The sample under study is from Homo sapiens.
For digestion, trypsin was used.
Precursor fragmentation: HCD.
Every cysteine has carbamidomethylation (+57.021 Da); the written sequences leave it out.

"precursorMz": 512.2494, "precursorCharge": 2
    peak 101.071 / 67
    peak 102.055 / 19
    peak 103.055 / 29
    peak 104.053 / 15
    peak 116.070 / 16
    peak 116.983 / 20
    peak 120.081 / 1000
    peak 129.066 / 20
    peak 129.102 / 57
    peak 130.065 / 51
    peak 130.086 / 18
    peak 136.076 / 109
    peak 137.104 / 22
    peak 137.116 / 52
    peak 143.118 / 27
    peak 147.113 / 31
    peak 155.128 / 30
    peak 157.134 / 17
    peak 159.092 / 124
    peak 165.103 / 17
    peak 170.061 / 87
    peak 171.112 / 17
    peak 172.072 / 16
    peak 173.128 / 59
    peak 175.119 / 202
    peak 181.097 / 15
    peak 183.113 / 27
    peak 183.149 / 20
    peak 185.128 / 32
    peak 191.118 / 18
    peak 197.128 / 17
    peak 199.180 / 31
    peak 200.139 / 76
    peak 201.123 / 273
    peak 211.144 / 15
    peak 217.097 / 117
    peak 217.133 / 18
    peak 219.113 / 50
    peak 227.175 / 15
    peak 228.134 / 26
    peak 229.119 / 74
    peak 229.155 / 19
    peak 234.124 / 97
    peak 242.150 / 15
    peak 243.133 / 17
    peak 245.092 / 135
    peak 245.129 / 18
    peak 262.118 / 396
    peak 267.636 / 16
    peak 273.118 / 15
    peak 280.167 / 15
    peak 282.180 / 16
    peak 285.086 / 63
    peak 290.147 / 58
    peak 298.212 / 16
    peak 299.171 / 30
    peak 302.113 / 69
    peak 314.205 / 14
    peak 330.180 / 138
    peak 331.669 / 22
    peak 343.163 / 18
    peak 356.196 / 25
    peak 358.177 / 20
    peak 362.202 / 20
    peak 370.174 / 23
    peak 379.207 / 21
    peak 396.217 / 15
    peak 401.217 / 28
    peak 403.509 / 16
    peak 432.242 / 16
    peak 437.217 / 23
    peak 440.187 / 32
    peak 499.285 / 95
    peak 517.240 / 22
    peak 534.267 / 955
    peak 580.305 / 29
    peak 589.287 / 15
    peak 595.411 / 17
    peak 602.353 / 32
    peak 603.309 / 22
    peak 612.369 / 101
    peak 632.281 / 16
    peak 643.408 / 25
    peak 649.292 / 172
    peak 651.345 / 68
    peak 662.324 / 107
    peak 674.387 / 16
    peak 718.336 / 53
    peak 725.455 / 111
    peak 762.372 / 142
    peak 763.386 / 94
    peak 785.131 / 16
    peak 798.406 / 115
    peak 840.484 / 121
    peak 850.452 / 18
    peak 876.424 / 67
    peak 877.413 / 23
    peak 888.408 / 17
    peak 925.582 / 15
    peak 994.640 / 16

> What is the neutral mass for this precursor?
Take the m/z, subtract 1.00728, multiply what remains by 2, and you get 1022.484 Da.

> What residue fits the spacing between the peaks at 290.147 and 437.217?
The separation is 147.070, consistent with phenylalanine (F) at residue mass 147.068.

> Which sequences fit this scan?
  FNLDPFDR (prob. 99%)

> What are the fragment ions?
120.081 immonium F, 175.119 y1, 200.139 internal NL-CO, 201.123 internal LD-CO, 217.133 internal PF-CO, 228.134 internal NL, 229.119 internal LD, 234.124 a2, 245.092 b2-NH3, 245.129 internal PF, 262.118 b2, 267.636 y4 2+, 273.118 y2-NH3, 290.147 y2, 343.163 internal NLD, 358.177 b3-NH3, 437.217 y3, 517.240 y4-NH3, 534.267 y4, 649.292 y5, 762.372 y6, 876.424 y7

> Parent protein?
ATP-binding cassette sub-family C member 11 (ABCC11, Q96J66), residues 1234 to 1241.

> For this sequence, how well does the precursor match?
Theory gives m/z 512.2483; the error is then +2.1 ppm.

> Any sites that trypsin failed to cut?
No missed sites.